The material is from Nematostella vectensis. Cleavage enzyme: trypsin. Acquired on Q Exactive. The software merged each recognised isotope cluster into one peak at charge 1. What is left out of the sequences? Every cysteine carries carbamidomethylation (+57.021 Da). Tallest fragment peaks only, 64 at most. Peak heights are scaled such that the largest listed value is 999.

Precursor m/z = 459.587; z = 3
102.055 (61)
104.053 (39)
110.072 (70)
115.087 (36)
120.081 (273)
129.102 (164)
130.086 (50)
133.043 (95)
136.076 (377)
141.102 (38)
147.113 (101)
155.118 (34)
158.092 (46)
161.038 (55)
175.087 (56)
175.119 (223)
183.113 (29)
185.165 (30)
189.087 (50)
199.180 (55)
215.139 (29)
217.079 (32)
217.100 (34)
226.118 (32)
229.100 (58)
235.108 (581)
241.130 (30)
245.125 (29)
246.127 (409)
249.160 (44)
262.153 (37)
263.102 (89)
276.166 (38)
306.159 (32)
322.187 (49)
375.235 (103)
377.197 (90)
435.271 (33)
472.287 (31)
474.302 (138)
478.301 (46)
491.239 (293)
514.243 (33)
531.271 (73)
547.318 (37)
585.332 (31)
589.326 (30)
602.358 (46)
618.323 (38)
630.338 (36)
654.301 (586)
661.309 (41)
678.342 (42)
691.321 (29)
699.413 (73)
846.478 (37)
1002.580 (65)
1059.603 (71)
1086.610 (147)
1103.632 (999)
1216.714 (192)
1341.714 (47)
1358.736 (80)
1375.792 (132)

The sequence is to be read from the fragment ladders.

The precursor, m/z 459.587 with charge state 3+, has neutral mass 1375.739 Da.

y series, read from the C-terminus, starting from water plus a proton (19.018):
y1 175.119: +156.101 = R
y2 262.153: +87.034 = S
y3 375.235: +113.082 = L/I
y4 474.302: +99.067 = V
y5 602.358: +128.056 = Q
y6 699.413: +97.055 = P
y7 846.478: +147.065 = F
y8 1002.580: +156.102 = R
y9 1103.632: +101.052 = T
y10 1216.714: +113.082 = L/I
Final y -> MH+: 160.03 = C(+57.02)

From the N-terminus, the b series, with one proton (1.007) as its origin:
b(n) 531.271: +530.264 = a stretch of undetermined residues
b(n) 678.342: +147.071 = F

For the matched peptide, CITRFPQVLSR, the calculated mass is 1375.739 Da. The steps do not tell L from I, so the letters chosen there are not shown by the ladders.

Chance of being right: 99%
Annotation: 1103.632 = y9, 246.127 = a2, 120.081 = immonium F, 175.119 = y1, 1216.714 = y10, 1086.610 = y9-NH3, 474.302 = y4, 375.235 = y3, 133.043 = a1, 531.271 = b4, 699.413 = y6, 1002.580 = y8, 158.092 = y1-NH3, 602.358 = y5, 678.342 = b5, 661.309 = b5-NH3, 846.478 = y7, 262.153 = y2, 514.243 = b4-NH3, 226.118 = int PQ, 585.332 = y5-NH3, 215.139 = int IT, 245.125 = y2-NH3